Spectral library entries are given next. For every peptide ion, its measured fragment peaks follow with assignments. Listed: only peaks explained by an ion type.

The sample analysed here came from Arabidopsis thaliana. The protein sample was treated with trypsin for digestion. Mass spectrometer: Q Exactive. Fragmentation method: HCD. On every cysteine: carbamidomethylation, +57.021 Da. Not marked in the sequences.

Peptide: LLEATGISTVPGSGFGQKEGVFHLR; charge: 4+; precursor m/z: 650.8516
- {199.1810, 183} a2
- {201.1241, 37} int(IS)
- {227.1756, 81} b2
- {272.1619, 34} int(TGI)
- {315.1674, 93} int(KEG)
- {356.2190, 43} b3
- {425.2639, 64} y3
- {539.2836, 172} y15³⁺
- {567.3174, 44} b6-H2O
- {572.3328, 97} y4
- {585.3262, 122} b6
- {671.4025, 69} y5
- {680.3934, 33} b7-H2O
- {687.8718, 57} y12²⁺
- {698.4069, 64} b7
- {728.4224, 169} y6
- {731.3844, 78} y13²⁺
- {759.8948, 173} y14²⁺
- {760.3970, 192} y14²⁺ M+1
- {799.4236, 36} y15-H2O²⁺
- {799.9132, 88} y15-NH3²⁺
- {808.4207, 999} y15²⁺
- {857.4644, 165} y7
- {952.0025, 39} y18²⁺
- {985.5599, 107} b10
- {1170.6389, 122} y10
- {1615.8314, 37} b17
P(correct): 99%

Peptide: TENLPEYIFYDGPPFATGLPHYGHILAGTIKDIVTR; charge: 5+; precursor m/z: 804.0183
- {279.0978, 71} int(YD)
- {316.1662, 77} int(PFA)
- {345.1400, 302} b3
- {390.1648, 387} int(PEY)
- {430.2310, 100} a4
- {458.2229, 201} b4
- {488.3178, 279} y4
- {503.2477, 103} int(LPEY)
- {587.3159, 90} int(PFATGL)
- {603.3362, 146} y5
- {631.0202, 126} y17³⁺
- {718.9232, 95} y13²⁺
- {731.4453, 104} y6
- {826.4568, 365} y23³⁺
- {828.9751, 175} y15²⁺
- {830.3669, 166} b7-NH3
- {847.3817, 419} b7
- {858.8113, 576} y24³⁺
- {877.8178, 143} y25³⁺
- {878.1465, 336} y25³⁺ M+1
- {946.0264, 999} y17²⁺
- {960.4697, 369} b8
- {1002.5850, 377} y9
- {1031.0785, 173} y19²⁺
- {1073.6309, 476} y10
- {1081.6167, 428} y20²⁺
- {1107.5271, 122} b9
- {1117.1306, 291} y21²⁺
- {1117.6355, 442} y21²⁺ M+1
- {1186.7174, 460} y11
- {1190.6630, 139} y22²⁺
- {1239.2008, 463} y23²⁺
P(correct): 99%

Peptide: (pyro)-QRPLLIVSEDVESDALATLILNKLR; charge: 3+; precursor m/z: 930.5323
- {332.1087, 248} int(SED)
- {530.3389, 366} y4
- {591.3572, 258} b5
- {617.3330, 201} b11²⁺
- {643.4194, 498} y5
- {704.4409, 629} b6
- {756.5070, 690} y6
- {803.5087, 757} b7
- {970.6341, 704} y8
- {1019.5766, 299} b9
- {1041.6727, 957} y9
- {1134.6047, 999} b10
- {1154.7694, 336} y10
- {1233.6769, 412} b11
P(correct): 99%